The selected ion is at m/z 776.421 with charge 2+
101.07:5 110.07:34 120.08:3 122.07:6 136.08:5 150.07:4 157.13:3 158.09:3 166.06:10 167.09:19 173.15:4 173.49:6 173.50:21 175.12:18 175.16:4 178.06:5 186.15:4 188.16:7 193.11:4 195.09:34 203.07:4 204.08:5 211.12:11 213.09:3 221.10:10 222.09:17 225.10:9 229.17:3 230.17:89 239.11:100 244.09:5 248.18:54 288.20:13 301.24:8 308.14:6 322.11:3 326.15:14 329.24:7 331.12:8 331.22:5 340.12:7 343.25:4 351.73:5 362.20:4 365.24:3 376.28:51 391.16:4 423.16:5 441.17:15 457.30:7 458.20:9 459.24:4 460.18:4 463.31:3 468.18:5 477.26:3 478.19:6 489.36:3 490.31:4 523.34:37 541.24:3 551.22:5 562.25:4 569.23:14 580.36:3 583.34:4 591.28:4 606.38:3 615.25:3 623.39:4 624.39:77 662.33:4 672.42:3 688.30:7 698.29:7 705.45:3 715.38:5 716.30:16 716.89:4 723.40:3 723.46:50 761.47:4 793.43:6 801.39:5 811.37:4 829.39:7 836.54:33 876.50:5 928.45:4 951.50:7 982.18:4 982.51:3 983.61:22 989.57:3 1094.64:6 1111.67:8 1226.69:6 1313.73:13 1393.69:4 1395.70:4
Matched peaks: y1 +K(+229.16) (376.28), y2 +F (523.34), y3 +T (624.39), y4 +V (723.46), y5 +L (836.54), y6 +F (983.61), y7 +Q (1111.67), y8 +D (1226.69), y9 +S (1313.73), b2 +TH (239.11), b3 +S (326.15), b4 +D (441.17), b5 +Q (569.23), b6 +F (716.30), b7 +L (829.39), b8 +V (928.45), y3-H2O (606.38), y4-H2O (705.45), y7-NH3 (1094.64), y10-H2O(2+) (716.89), b2-H2O (221.10), b3-H2O (308.14), b4-H2O (423.16), b5-H2O (551.22), b6-H2O (698.29), b7-H2O (811.37), a2 (211.12), a5 (541.24), a6 (688.30), a7 (801.39), int(SD) (203.07), int(HS) (225.10), int(DQ) (244.09), int(HSD-H2O) (322.11), int(SDQ) (331.12), int(HSD) (340.12), int(DQF) (391.16), int(HSDQ) (468.18), int(SDQF) (478.19), imm Q (101.07), imm H (110.07), imm F (120.08), intact tag (230.17)
Sequence: THSDQFLVTFK(+229.16), probability 99%
PTMs: a TMT 6/10/11-plex tag on K11
Formula: C69[13C]4H111N16[15N]O20
Backbone bonds with an ion: 9 of 10
Source protein: ATP synthase subunit gamma (ATP5C1, A0A0B8RW24)
Organism: Sus scrofa
Precursor neutral mass: 1550.827 Da
Residues the ladder does not order: T1-H2

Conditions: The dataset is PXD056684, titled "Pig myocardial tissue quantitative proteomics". Sample from Sus scrofa domesticus. Sample conditions: strain: Large White; material: myocardial tissue. Digestion of the proteins employed trypsin. The peptide ions were fragmented by HCD; the mass spectrometer was Orbitrap Fusion.